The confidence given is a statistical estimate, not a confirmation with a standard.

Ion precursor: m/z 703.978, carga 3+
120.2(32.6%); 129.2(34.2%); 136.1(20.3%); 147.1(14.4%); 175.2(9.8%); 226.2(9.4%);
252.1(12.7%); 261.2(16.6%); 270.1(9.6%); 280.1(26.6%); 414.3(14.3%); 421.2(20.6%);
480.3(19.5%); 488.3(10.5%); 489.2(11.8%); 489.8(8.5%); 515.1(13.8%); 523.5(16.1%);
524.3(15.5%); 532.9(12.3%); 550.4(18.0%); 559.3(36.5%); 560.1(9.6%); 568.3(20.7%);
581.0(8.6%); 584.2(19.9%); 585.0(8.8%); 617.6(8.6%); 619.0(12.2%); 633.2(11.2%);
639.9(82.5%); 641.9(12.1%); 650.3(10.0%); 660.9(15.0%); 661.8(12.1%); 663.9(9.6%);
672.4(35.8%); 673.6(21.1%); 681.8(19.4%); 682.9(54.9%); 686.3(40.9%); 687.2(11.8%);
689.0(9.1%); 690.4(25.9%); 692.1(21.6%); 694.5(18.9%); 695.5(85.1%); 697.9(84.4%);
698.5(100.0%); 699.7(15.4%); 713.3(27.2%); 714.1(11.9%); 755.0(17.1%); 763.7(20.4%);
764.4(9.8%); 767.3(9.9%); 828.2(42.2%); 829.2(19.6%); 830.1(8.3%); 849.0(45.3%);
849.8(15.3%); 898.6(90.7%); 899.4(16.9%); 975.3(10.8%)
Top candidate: EK[+57.0215]VYREDSAFDEYC[+57.0215]NK
Assignment confidence: tentative
Other candidates: [+57.0215]-EKVYREDSAFDEYC[+57.0215]NK (speculative); E[+57.0215]KVYREDSAFDEYC[+57.0215]NK (speculative)
Same sequence; the site is what is uncertain.
Neutral mass: 2108.912 Da
Annotated peaks under the best match:
- 120.2: immonium F
- 129.2: y1-H2O
- 136.1: immonium Y
- 147.1: y1
- 261.2: y2
- 414.3: b3
- 421.2: y3
- 488.3: y7(2+)
- 489.2: b7(2+)
- 532.9: b8(2+)
- 559.3: b4-H2O or b9-H2O(2+)
- 568.3: b9(2+)
- 584.2: y4
- 641.9: b10(2+)
- 697.9: precursor-H2O(3+)
- 713.3: y5
- 714.1: y5+i
- 763.7: b12(2+)
- 767.3: y12(2+)
- 828.2: y6
- 829.2: y6+i
- 849.0: y13(2+)
- 898.6: y14(2+)
- 975.3: y7

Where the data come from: Digestion: trypsin. Precursor fragmentation: HCD. Low-resolution MS/MS; allow 0.5 m/z on fragment masses.